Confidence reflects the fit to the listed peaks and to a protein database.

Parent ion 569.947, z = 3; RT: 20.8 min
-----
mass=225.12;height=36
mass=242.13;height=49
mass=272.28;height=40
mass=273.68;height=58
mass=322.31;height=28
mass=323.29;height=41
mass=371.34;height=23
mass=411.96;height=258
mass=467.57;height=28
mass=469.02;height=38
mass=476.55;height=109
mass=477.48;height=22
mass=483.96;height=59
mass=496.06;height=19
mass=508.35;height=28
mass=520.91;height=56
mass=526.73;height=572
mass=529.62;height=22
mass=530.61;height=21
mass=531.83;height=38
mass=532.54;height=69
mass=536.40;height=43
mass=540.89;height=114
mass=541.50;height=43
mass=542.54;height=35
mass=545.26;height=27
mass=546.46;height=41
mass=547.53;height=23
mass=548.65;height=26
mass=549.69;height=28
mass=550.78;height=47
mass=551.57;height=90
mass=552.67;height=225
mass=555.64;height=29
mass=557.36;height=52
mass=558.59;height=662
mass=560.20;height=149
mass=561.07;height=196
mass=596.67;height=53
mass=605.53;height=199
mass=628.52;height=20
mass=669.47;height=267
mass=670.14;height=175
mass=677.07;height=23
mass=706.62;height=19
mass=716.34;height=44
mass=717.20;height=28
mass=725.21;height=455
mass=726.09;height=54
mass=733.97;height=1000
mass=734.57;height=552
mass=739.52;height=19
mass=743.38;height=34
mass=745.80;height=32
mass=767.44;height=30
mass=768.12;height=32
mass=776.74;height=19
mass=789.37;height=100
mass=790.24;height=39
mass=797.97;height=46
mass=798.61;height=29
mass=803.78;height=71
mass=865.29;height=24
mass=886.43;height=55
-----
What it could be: {"LQEKEEEFENTRR": "very high, 99%"}
Modified residues: none | Chemical formula: C71H114N22O27 | Intensity explained: 31% | Backbone bonds with an ion: 8 of 12 | Source protein: Paramyosin (A0A8W8M4N2) | Residues: 18-30 | Taxon: Magallana gigas
Fragment ions: y11^2 at 733.97; y10^2 at 669.47; y6^2 at 411.96; y9^2 at 605.53; y8^2 at 540.89; y7^2 at 476.55; b7 at 886.43; b2 at 242.13; y12^2 at 797.97; y4 at 546.46; b3 at 371.34

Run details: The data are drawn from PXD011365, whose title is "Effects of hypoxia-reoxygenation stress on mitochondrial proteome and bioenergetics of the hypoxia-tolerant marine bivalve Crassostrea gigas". Sample from Magallana gigas. Recorded for this sample: material: gill mitochondria. The proteins were cleaved with trypsin. The peptide ions were fragmented by CID. MS2 resolution: low (0.5 m/z tolerance).